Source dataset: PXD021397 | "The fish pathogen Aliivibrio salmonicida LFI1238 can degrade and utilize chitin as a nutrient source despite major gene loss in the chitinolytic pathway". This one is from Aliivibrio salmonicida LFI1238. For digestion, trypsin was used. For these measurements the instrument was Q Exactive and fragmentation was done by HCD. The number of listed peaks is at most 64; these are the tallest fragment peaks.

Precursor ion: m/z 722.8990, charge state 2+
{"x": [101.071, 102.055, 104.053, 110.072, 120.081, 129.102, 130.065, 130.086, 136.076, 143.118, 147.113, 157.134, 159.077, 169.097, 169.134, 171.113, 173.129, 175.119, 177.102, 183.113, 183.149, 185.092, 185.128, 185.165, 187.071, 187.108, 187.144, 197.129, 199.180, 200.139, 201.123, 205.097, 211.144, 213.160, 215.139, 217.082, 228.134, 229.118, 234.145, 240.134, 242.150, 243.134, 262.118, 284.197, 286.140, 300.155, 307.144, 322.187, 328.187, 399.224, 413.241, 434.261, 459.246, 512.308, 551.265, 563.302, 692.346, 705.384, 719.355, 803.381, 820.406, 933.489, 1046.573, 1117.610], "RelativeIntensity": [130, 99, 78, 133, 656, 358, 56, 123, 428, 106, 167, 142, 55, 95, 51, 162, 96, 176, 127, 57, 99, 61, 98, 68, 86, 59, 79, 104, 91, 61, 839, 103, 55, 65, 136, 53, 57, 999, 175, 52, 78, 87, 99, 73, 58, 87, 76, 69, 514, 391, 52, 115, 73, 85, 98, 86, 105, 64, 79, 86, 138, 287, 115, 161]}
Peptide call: DLVAILQEESLSK
Confidence in the match: 99%
Modified residues: none
Elemental formula: C63H109N15O23
Calculated mass: 1443.7821 Da
Precursor mass error: +0.9 ppm
Intensity explained: 60%
Backbone bonds with an ion: 10 of 12
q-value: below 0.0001
Protein match: 3-deoxy-D-manno-octulosonic acid kinase (wavC, B6EPD9)
Position in protein: 132-144
Precursor neutral mass: 1443.783 Da
Stretches of unproven order: D1-L2, S10-L11
Fragment matches: 101.071 -> imm. Q, 102.055 -> imm. E, 129.102 -> y1-H2O, 130.086 -> y1-NH3, 143.118 -> int VA-CO, 147.113 -> y1, 157.134 -> int AI-CO, 171.113 -> int VA, 185.128 -> int AI, 185.165 -> int LV-CO, 201.123 -> a2, 213.160 -> int LV, 217.082 -> int ES, 229.118 -> b2, 234.145 -> y2, 242.150 -> int LQ, 284.197 -> int LVA, 328.187 -> b3, 399.224 -> b4, 434.261 -> y4, 512.308 -> b5, 563.302 -> y5, 692.346 -> y6, 803.381 -> y7-NH3, 820.406 -> y7, 933.489 -> y8, 1046.573 -> y9, 1117.610 -> y10